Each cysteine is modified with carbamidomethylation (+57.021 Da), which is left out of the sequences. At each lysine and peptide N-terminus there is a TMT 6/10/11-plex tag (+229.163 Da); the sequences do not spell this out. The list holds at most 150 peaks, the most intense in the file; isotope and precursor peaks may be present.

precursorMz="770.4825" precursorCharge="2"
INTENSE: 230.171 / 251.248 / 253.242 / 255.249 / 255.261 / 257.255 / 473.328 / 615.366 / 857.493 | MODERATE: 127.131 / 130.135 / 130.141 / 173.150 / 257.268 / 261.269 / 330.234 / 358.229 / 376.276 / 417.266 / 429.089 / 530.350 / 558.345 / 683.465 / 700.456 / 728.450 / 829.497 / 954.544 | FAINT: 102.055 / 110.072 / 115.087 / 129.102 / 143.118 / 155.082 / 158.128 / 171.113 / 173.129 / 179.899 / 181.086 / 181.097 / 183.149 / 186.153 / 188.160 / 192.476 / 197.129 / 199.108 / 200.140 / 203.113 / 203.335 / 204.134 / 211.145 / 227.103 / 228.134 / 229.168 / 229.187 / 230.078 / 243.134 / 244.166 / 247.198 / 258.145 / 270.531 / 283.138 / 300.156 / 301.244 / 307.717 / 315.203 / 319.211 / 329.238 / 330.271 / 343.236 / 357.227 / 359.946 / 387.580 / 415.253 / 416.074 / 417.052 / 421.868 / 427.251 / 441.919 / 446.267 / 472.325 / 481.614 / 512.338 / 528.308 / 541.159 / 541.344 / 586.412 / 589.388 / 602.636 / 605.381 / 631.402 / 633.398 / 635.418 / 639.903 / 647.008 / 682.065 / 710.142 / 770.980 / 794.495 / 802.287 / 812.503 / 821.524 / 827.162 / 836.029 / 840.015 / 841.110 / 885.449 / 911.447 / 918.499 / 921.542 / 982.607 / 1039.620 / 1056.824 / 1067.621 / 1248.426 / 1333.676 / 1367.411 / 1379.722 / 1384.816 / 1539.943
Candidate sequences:
  QSIGLEPLPK, probability 99%
PTMs: only the fixed ones
Elemental formula: C65[13C]8H124N14[15N]2O19
Calculated mass: 1538.9438 Da
Mass error: +4.3 ppm
Bonds covered: 8 of 9
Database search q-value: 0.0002
Ion assignments:
102.055 imm E
127.131 reporter ion
130.135 reporter ion
130.141 reporter ion
230.171 cleaved tag
258.145 internal SIG
300.156 internal GLE
330.234 a1
358.229 b1
376.276 y1
417.266 a2
427.251 b2-18
473.328 y2
530.350 a3
558.345 b3
586.412 y3
615.366 b4
683.465 y4
700.456 a5
728.450 b5
794.495 y5-18
812.503 y5
829.497 a6
857.493 b6
954.544 b7
982.607 y7
1067.621 b8
1539.943 precursor

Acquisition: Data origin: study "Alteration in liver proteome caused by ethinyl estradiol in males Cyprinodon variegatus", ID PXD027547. The sample under study is from Cyprinodon variegatus. Recorded for this sample: run type: fraction series; material: liver; sex: male; TMT mix: 5 ethinyl estradiol 100 ng/L pools and 5 solvent control (DMSO) pools; time: 7 days exposure. The peptides result from digestion with trypsin. The peptides were measured on LTQ Orbitrap Elite.